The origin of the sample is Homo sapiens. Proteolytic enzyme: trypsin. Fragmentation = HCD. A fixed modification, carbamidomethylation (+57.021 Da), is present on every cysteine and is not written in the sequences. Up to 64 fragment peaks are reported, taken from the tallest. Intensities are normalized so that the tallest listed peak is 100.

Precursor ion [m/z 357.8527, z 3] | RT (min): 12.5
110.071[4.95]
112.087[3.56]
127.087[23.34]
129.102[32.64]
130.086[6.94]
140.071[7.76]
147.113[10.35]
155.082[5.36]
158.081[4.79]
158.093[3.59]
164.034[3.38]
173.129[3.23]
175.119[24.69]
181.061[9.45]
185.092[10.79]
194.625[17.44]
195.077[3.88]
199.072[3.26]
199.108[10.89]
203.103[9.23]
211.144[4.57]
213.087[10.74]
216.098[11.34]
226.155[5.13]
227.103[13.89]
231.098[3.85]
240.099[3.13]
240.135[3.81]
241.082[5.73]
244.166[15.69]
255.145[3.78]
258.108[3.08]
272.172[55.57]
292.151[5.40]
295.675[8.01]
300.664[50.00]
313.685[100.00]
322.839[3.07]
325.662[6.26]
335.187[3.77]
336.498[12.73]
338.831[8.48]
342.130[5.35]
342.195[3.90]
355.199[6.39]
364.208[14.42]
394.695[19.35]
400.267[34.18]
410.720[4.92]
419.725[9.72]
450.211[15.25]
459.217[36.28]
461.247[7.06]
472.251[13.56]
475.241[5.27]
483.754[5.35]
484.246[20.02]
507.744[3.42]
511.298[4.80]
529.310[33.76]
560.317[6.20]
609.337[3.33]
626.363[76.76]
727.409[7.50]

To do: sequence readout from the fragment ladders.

The precursor's neutral mass is 1070.536 Da, given m/z 357.8527 and charge 3+.

y series, reading in from the C-terminus, initial value water plus a proton (19.018):
y1 175.119: +156.101 = R
y2 272.172: +97.053 = P
y3 400.267: +128.095 = K
y4 529.310: +129.043 = E
y5 626.363: +97.053 = P
y6 727.409: +101.046 = T
Delta mass, final y ion to intact peptide (MH+): 344.13 = a stretch that the mass alone does not identify

From these steps alone: {344.13}TPEKPR.

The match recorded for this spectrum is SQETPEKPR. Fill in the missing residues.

344.13: SQE, 344.133 by calculation
The whole peptide comes to 1070.536 Da, against 1070.536 measured.

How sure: near certain
Assignments: Imm-R-NH3 = 112.087, y1-NH3 = 158.093, y1 = 175.119, b2-NH3 = 199.072, int TP = 199.108, int ET-CO = 203.103, int ET-H2O = 213.087, b2 = 216.098, int KP = 226.155, int PE = 227.103, int ET = 231.098, int QE-H2O = 240.099, y2-NH3 = 255.145, int QE = 258.108, y2 = 272.172, y5++ = 313.685, int PEK = 355.199, y6++ = 364.208, y3 = 400.267, y7-H2O++ = 419.725, y8-H2O++ = 483.754, y8-NH3++ = 484.246, y4-H2O = 511.298, y4 = 529.310, y5-NH3 = 609.337, y5 = 626.363, y6 = 727.409